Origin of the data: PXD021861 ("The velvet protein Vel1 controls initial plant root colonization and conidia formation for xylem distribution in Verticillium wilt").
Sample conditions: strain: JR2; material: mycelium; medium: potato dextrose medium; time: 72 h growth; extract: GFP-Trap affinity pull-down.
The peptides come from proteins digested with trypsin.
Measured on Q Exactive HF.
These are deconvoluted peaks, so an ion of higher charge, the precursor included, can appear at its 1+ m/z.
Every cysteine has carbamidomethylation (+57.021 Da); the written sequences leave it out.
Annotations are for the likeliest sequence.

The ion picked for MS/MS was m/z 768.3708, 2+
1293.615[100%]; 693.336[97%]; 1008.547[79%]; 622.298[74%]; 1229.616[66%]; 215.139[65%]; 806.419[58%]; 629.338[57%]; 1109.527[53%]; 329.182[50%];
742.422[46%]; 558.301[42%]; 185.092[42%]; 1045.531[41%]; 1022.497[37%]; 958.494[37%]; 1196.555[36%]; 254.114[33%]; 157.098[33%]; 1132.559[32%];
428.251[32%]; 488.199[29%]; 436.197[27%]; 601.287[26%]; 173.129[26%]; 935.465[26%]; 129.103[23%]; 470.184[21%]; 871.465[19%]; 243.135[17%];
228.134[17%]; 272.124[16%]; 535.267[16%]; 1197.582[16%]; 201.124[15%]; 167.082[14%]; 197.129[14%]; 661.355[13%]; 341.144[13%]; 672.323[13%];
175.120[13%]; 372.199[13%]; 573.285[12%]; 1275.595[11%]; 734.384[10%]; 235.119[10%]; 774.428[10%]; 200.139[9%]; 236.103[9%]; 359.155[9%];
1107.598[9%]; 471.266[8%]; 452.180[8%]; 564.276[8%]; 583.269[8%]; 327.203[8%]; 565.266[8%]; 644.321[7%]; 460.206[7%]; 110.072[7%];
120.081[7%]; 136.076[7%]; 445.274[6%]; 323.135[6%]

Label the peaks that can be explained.
m/z 157.10: int(PS-CO)
m/z 167.08: int(PS-H2O)
m/z 175.12: y1
m/z 185.09: int(PS)
m/z 215.14: a2
m/z 243.14: b2
m/z 254.11: int(PSS-H2O)
m/z 272.12: int(PSS)
m/z 359.16: int(PSSS)
m/z 372.20: y3-CH4SO
m/z 436.20: y3
m/z 471.27: y4-CH4SO
m/z 488.20: int(PSSSE)
m/z 535.27: y4
m/z 558.30: y5-CH4SO
m/z 583.27: b6-H2O
m/z 601.29: b6
m/z 622.30: y5
m/z 629.34: y6-CH4SO
m/z 693.34: y6
m/z 742.42: y7-CH4SO
m/z 806.42: y7
m/z 871.47: y8-CH4SO
m/z 935.47: y8
m/z 958.49: y9-CH4SO
m/z 1022.50: y9
m/z 1045.53: y10-CH4SO
m/z 1109.53: y10
m/z 1132.56: y11-CH4SO
m/z 1196.56: y11
m/z 1229.62: y12-CH4SO
m/z 1275.60: y12-H2O
m/z 1293.62: y12

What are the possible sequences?
ELPSSSELASVNM(+15.99)R [0.99]

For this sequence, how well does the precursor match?
A theoretical m/z of 768.3721 puts the error at -1.7 ppm.

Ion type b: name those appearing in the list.
b2 and b6.